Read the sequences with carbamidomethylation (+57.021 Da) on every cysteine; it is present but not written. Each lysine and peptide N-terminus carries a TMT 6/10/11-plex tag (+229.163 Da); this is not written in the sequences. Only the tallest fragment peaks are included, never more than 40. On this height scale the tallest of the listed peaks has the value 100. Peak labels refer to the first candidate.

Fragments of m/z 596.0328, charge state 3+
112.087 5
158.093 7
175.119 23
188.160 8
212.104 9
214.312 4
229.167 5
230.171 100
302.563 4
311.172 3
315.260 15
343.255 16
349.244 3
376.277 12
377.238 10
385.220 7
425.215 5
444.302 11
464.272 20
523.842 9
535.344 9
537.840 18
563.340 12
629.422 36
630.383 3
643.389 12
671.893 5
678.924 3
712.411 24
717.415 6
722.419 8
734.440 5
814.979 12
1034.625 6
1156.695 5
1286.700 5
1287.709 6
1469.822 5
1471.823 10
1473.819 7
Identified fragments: 175.119 is y1 | 712.411 is y6 | 1156.695 is y8 | 671.893 is y9++ | 722.419 is y10++ | 343.255 is b1 | 444.302 is b2 | 630.383 is b3 | 717.415 is b4 | 537.840 is b5++ | 643.389 is b7++ | 158.093 is y1-NH3 | 385.220 is y3-NH3 | 315.260 is a1 | 311.172 is PNV internal | 425.215 is PNVN internal | 112.087 is imm(R-NH3) | 230.171 is tag ion
ID: ITWSKPNVNLR
Estimated probability: 0.99
Modified residues: only the fixed ones; Calculated monoisotopic mass: 1785.0667 Da; Precursor error: +5.5 ppm; Bonds covered: 7 of 10; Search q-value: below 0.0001; Species: Mus musculus; Measured neutral mass: 1785.077 Da; Stretches of unproven order: P6-N7, V8-L10

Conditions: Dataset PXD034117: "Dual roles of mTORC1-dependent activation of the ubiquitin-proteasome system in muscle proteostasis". In terms of species, the sample is from Mus musculus. Proteolysis was carried out with trypsin. MS/MS acquired on Q Exactive HF.